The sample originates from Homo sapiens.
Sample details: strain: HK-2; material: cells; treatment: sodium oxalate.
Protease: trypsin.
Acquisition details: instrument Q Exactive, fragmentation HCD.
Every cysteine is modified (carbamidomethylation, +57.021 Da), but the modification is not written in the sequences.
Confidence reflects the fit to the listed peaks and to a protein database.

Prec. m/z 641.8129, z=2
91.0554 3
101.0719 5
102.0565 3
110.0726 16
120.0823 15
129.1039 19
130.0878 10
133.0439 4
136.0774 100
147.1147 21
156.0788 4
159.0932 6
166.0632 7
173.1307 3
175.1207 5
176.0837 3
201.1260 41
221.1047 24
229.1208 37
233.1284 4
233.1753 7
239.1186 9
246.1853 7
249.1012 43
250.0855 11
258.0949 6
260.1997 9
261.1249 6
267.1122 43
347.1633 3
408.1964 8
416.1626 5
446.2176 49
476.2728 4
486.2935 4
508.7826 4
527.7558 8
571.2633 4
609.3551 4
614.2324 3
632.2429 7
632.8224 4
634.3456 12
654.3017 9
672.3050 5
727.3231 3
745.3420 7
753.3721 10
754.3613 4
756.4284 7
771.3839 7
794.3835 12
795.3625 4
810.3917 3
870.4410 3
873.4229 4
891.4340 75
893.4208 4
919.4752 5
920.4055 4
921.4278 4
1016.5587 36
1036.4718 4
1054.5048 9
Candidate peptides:
1. DLYPCSASELK [confident, 99%]
Formula: C55H87N13O20S
Calculated monoisotopic mass: 1281.5911 Da
Bonds covered: 7 of 10
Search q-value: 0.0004
Species: Homo sapiens
Neutral mass: 1281.611 Da
Order not fixed by the main ion series: D1-L2, S6-A7, S8-E9
Peak assignments:
102.06 → imm(E)
129.10 → y1-H2O
130.09 → y1-NH3
133.04 → imm(C(cam))
136.08 → imm(Y)
147.11 → y1
201.13 → a2
229.12 → b2
258.09 → PC internal
260.20 → y2
261.12 → YP internal
416.16 → PCSA internal
446.22 → y8++
476.27 → y4
527.76 → y9++
632.24 → PCSASE internal
634.35 → y6
794.38 → y7
873.42 → y8-H2O
891.43 → y8
1036.47 → y9-H2O
1054.50 → y9